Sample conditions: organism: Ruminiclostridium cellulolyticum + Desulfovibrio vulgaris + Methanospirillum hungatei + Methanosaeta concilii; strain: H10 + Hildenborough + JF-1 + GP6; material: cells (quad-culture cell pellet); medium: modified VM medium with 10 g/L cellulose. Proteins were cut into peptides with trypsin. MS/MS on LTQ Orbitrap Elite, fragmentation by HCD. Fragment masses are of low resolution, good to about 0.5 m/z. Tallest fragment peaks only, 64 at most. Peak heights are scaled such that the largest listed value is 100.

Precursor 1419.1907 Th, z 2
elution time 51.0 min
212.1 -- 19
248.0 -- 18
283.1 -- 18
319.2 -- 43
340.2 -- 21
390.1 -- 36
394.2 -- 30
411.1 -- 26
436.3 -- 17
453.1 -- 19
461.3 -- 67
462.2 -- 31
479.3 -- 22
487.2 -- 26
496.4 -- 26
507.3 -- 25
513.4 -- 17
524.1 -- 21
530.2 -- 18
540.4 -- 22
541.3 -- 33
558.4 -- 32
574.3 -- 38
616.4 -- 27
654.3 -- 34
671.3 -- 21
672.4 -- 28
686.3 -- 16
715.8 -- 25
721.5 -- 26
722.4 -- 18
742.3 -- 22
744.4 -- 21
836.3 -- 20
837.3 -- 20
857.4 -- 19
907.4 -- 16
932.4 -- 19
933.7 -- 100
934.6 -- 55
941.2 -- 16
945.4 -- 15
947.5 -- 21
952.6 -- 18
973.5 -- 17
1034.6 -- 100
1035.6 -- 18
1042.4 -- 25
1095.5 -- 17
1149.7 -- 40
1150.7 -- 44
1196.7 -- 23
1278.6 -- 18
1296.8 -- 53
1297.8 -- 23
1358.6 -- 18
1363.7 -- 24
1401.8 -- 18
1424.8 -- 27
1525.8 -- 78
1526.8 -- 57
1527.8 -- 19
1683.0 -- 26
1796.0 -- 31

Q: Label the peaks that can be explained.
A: 319.2 = y3; 390.1 = y4; 436.3 = b5-NH3; 461.3 = y5; 507.3 = b6-NH3; 574.3 = y6; 654.3 = b7-NH3; 671.3 = b7; 721.5 = y7; 742.3 = b8; 857.4 = b9; 933.7 = y9; 934.6 = y9 isotope; 1034.6 = y10; 1035.6 = y10 isotope; 1042.4 = b11; 1149.7 = y11; 1278.6 = y12-H2O; 1296.8 = y12; 1297.8 = y12 isotope; 1424.8 = y13; 1525.8 = y14; 1526.8 = y14 isotope; 1796.0 = y17

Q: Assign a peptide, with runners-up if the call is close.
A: IAGPNAFADANNGVTQFDTPDFLAAATK
Match probability: 99%

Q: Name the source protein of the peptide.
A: Extracellular solute-binding protein family 1 (Ccel_1025, B8I9C7, Ruminiclostridium cellulolyticum), residues 229 to 256.

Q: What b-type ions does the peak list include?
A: b7, b8, b9 and b11.

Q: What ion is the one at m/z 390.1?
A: m/z 390.1 corresponds to y4, i.e. the last 4 residues (AATK), charge 1+.